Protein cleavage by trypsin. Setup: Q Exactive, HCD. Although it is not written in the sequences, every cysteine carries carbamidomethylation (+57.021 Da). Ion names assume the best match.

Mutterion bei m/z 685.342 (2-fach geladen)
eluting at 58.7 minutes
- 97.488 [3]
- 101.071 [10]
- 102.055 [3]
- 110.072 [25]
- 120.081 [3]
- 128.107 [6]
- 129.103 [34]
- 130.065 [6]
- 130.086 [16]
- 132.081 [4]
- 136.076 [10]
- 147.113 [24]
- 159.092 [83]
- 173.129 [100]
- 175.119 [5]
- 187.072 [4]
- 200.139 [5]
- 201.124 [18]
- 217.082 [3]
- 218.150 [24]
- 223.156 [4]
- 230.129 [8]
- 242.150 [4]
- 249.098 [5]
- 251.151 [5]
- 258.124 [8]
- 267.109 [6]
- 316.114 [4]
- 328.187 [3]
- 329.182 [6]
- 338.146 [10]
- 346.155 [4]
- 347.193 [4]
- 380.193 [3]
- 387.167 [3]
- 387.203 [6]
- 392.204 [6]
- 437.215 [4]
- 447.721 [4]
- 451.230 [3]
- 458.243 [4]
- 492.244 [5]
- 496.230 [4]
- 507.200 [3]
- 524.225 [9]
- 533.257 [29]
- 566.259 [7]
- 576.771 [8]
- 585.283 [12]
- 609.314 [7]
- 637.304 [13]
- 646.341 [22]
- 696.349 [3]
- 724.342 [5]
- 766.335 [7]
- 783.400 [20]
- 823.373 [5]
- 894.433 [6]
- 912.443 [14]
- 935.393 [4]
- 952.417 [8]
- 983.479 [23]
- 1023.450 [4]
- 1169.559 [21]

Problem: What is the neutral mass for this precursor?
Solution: From (m/z − 1.00728) × 2 we get 1368.669 Da.

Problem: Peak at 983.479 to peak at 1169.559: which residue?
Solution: Gap 186.080: tryptophan (W), residue mass 186.079.

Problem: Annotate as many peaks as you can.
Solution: imm. E at 102.055; imm. H at 110.072; y1-H2O+ at 129.103; y1-NH3+ at 130.086; y1+ at 147.113; imm. W at 159.092; a2+ at 173.129; int GE at 187.072; y2-H2O+ at 200.139; b2+ at 201.124; y2+ at 218.150; int HI-CO at 223.156; int WA-CO at 230.129; int EH-H2O at 249.098; int HI at 251.151; int WA at 258.124; int EH at 267.109; int GEE at 316.114; y3-H2O+ at 329.182; int AEH at 338.146; y3+ at 347.193; int EHI at 380.193; int WAE at 387.167; b3+ at 387.203; y7++ at 392.204; int EHIG at 437.215; int AEHI at 451.230; b4+ at 458.243; y9++ at 492.244; int WAEH at 524.225; y5+ at 533.257; b10++ at 576.771; y10++ at 585.283; y6+ at 646.341; a6+ at 696.349; b6+ at 724.342; y7+ at 783.400; y8+ at 912.443; y9+ at 983.479; y10+ at 1169.559

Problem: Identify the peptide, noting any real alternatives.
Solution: TVWAEHIGEEAK - almost certain, 99%

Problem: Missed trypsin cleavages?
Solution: No, none.

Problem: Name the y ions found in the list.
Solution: y1, y2, y3, y5, y6, y7, y8, y9 and y10.

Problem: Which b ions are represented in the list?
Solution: b2, b3, b4, b6 and b10.